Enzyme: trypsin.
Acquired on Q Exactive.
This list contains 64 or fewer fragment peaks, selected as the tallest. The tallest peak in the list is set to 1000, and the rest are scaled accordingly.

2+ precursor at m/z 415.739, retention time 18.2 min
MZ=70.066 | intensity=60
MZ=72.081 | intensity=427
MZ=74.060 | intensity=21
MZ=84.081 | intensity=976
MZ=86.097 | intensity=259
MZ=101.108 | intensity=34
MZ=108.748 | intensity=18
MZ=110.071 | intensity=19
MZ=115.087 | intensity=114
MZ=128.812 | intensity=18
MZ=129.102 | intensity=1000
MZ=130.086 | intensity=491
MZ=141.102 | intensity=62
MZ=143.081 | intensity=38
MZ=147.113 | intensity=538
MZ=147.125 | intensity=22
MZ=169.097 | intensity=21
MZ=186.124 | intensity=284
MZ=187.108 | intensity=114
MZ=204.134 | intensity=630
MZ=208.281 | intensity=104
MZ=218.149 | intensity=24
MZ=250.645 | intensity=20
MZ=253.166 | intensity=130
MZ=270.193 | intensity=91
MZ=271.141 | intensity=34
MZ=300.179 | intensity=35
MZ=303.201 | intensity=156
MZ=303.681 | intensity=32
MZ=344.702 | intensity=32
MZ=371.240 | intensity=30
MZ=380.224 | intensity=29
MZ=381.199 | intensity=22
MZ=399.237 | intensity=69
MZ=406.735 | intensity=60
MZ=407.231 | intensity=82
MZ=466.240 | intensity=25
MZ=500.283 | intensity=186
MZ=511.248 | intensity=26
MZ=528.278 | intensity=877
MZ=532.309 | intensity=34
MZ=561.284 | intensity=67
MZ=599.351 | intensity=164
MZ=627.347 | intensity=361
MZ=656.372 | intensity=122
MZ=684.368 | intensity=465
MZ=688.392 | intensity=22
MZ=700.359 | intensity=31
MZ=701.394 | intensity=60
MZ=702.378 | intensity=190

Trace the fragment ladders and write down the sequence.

Precursor m/z 415.739, charge 2+, neutral mass 829.463 Da.

y ladder from the C-terminus, baseline water + proton = 19.018:
y1 147.113: +128.095 = K
y2 204.134: +57.021 = G
y3 303.201: +99.067 = V
y5 561.284: +258.083 = a gap consistent with E + E
From the final y ion to the full peptide (MH+): 269.19 = perhaps L/I + R (order unknown)

From the N-terminus, the b series, with one proton (1.007) as its origin:
b2 270.193: +269.186 = perhaps L/I + R (order unknown)
b3 399.237: +129.044 = E
b4 528.278: +129.041 = E
b5 627.347: +99.069 = V
b6 684.368: +57.021 = G
From the end of the b ladder to the whole peptide (MH+, less water): 128.09 = K

Combined: [gap 269.186]EEVGK. These steps give only the mass of each gap.

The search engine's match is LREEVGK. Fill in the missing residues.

The gap of 269.186 is LR, calculated 269.185.
Its calculated mass is 829.466 Da, and the precursor gives 829.463.

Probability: 99%
Ion assignments: [(72.081, "immonium V"), (84.081, "immonium K-NH3"), (86.097, "immonium L/I"), (101.108, "immonium K"), (129.102, "y1-H2O"), (130.086, "y1-NH3"), (147.113, "y1"), (186.124, "y2-H2O"), (187.108, "y2-NH3"), (204.134, "y2"), (253.166, "b2-NH3"), (270.193, "b2"), (303.201, "y3"), (371.240, "a3"), (399.237, "b3"), (406.735, "p-H2O++"), (407.231, "p-NH3++"), (500.283, "a4"), (511.248, "b4-NH3"), (528.278, "b4"), (561.284, "y5"), (599.351, "a5"), (627.347, "b5"), (656.372, "a6"), (684.368, "b6"), (700.359, "y6-NH3")]